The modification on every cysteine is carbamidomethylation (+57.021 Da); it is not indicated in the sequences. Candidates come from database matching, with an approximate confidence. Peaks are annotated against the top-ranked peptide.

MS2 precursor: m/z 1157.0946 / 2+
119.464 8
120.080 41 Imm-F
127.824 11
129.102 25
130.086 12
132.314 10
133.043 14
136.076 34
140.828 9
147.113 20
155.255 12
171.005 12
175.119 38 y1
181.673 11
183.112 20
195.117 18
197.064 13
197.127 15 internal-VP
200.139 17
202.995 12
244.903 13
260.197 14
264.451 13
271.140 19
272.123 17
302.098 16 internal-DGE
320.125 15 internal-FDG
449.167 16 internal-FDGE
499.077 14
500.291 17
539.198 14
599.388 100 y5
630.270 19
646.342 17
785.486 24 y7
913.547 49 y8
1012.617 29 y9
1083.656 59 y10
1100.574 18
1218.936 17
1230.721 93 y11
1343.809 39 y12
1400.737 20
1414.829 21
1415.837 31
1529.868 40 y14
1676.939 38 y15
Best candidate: STFDGEFDALFAVQSVPTLIR [99%]
Chemical formula: C106H161N25O33
Explained intensity: 54%
Order taken from the database: S1-E6, D8-A9, S15-V16, P17-I20

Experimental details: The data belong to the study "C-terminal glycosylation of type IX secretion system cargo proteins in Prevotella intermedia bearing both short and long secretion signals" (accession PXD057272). Origin (species): Prevotella intermedia ATCC 25611 = DSM 20706. Recorded for this sample: strain: ATCC 25611; medium: brain-heart infusion and tryptic soy broth with hemin, vitamin K and cysteine; time: 24 h growth. Proteins were proteolysed with trypsin. Acquisition instrument: Orbitrap Fusion Lumos.